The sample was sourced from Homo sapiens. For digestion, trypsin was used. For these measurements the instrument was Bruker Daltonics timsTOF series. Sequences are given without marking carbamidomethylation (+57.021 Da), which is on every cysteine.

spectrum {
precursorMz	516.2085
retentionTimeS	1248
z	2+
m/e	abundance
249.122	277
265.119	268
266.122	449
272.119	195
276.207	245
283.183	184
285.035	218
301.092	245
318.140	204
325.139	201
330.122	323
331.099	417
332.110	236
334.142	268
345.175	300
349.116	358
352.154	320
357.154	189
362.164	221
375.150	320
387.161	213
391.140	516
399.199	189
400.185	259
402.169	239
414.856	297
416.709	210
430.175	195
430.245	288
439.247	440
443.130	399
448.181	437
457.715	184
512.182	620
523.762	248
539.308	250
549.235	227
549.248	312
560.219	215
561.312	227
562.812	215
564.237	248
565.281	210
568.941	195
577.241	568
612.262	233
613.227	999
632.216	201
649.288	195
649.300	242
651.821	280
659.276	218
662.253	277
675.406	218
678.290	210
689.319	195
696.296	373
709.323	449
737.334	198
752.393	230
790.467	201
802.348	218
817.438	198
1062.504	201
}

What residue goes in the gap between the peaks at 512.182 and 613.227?
The residue matching the gap of 101.045 is threonine (T), residue mass 101.048.

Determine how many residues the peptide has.
It contains 9 residues.

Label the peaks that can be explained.
y2 265.119, y3 352.154, y4 512.182, y5 613.227, b3 272.119, y3-H2O 334.142, y4-CH4SO 448.181, y6-CH4SO 696.296, b6-H2O 662.253

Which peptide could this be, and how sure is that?
GDVFTCSVM[Oxidation]
ID confidence: 0.99

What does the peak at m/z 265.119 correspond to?
The signal at m/z 265.119 is annotated y2: the last 2 residues (VM), charge 1+.

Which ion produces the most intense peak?
m/z 613.227: y5, the last 5 residues (TCSVM), charge 1+.

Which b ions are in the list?
b3.